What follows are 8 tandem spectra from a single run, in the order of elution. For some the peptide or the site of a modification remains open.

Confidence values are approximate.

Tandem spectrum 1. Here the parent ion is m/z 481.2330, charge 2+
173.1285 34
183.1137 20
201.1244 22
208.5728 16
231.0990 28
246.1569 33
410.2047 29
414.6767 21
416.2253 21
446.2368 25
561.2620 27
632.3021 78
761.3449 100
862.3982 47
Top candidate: VTEADAEAR
Confidence: firm
Explained intensity: 83%; Backbone bonds with an ion: 6 of 8
Fragment ions: 761.3449 is y7; 632.3021 is y6; 862.3982 is y8; 173.1285 is a2; 246.1569 is y2; 231.0990 is int(TE); 561.2620 is y5; 446.2368 is y4; 201.1244 is b2; 183.1137 is b2-H2O

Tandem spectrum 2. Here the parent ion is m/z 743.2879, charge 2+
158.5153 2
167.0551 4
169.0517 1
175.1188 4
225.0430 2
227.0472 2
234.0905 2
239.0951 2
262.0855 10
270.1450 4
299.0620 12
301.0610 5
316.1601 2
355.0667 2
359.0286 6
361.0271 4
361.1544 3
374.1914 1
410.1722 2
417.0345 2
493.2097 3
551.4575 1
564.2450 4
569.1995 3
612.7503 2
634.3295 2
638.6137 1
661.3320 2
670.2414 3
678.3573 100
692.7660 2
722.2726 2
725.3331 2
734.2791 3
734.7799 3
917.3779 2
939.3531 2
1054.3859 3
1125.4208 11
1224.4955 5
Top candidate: unidentified

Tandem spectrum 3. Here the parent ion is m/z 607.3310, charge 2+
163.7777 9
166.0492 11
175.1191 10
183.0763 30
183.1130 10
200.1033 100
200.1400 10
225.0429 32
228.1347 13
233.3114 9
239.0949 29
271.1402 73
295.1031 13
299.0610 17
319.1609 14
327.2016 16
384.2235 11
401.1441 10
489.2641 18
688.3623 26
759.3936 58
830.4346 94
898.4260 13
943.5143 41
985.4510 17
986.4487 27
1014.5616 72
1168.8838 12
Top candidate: AQALAAAQGLGDK
Confidence: firm
Explained intensity: 71%; Backbone bonds with an ion: 7 of 12
Fragment ions: 200.1033 is b2; 830.4346 is y9; 271.1402 is b3; 1014.5616 is y11; 759.3936 is y8; 943.5143 is y10; 183.0763 is b2-NH3; 688.3623 is y7; 489.2641 is y5; 327.2016 is int(ALAA); 319.1609 is y3; 228.1347 is int(GLG); 384.2235 is b4

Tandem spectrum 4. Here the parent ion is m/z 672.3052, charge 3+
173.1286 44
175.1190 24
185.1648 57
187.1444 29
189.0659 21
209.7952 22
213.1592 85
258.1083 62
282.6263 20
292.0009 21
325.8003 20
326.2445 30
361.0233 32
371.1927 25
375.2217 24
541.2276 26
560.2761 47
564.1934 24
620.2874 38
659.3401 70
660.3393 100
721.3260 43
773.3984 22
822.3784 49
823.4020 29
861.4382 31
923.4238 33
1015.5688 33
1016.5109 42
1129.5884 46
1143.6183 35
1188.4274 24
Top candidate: AADLYQSEDVTTTANQC(+57.02)K
Confidence: good
Explained intensity: 21%; Backbone bonds with an ion: 6 of 17
Fragment ions: 258.1083 is b3; 822.3784 is y7; 721.3260 is y6; 620.2874 is y5; 923.4238 is y8; 371.1927 is b4

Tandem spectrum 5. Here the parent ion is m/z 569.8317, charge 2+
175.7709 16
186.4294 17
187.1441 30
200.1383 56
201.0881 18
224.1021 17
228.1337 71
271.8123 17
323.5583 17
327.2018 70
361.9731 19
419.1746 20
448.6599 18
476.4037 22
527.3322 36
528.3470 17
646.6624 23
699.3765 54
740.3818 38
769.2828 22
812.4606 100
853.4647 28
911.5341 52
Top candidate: NLVIGDAAPLR
Confidence: good
Explained intensity: 56%; Backbone bonds with an ion: 4 of 10
Fragment ions: 812.4606 is y8; 228.1337 is b2; 327.2018 is b3; 200.1383 is a2; 699.3765 is y7; 911.5341 is y9; 527.3322 is y5

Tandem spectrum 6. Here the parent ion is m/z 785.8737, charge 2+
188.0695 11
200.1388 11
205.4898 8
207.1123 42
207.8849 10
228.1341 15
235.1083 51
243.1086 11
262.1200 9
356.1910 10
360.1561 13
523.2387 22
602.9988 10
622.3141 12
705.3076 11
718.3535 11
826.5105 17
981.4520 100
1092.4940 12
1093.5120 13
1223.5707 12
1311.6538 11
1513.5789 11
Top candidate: AYLNQPDFVNMMK
Confidence: good
Explained intensity: 69%; Backbone bonds with an ion: 5 of 12
Fragment ions: 981.4520 is y8; 235.1083 is b2; 207.1123 is a2; 523.2387 is y4; 228.1341 is int(LN); 360.1561 is int(PDF); 1092.4940 is y9-NH3; 1223.5707 is y10; 622.3141 is y5; 200.1388 is int(LN-CO); 243.1086 is int(NQ)

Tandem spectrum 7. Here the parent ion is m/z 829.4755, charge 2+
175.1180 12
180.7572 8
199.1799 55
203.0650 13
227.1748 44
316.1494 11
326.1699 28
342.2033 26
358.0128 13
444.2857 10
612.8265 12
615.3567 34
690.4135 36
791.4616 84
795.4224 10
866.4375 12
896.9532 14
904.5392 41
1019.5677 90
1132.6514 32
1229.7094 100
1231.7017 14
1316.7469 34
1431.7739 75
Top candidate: ILDSPLDITTSTIIR
Confidence: firm
Explained intensity: 88%; Backbone bonds with an ion: 9 of 14
Fragment ions: 1229.7094 is y11; 1019.5677 is y9; 791.4616 is y7; 1431.7739 is y13; 199.1799 is a2; 227.1748 is b2; 904.5392 is y8; 690.4135 is y6; 1316.7469 is y12; 615.3567 is y11(2+); 1132.6514 is y10; 326.1699 is int(PLD); 342.2033 is b3; 203.0650 is int(DS); 175.1180 is y1; 316.1494 is int(LDS)

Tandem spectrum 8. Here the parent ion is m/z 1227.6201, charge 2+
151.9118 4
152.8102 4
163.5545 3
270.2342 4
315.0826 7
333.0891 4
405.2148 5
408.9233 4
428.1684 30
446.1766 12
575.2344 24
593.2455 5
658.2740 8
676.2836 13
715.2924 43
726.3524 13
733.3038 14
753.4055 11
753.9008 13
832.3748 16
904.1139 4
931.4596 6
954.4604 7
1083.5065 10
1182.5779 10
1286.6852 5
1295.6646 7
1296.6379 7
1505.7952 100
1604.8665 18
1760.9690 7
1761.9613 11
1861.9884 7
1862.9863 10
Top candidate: unknown

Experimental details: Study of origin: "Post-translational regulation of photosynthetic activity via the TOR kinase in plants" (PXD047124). Species of origin: Nicotiana benthamiana. The study asks how TOR kinase regulates the chloroplast ppGpp synthase RSH3. Proteomic runs in Nicotiana benthamiana leaves test proximity labelling of proteins by TurboID-LST8 against a TurboID-YFP control (with or without co-expressed RSH3-GFP, 30 min or 2 h biotin). They also map phosphosites on immunoprecipitated RSH3 N-terminal region-GFP after TOR inhibition with AZD-8055 or a mock control. Conditions of this sample: material: leaf; treatment: biotin labelling; extract: streptavidin enrichment of biotinylated proteins. Digestion was done with trypsin. Instrument and fragmentation method: Q Exactive, HCD.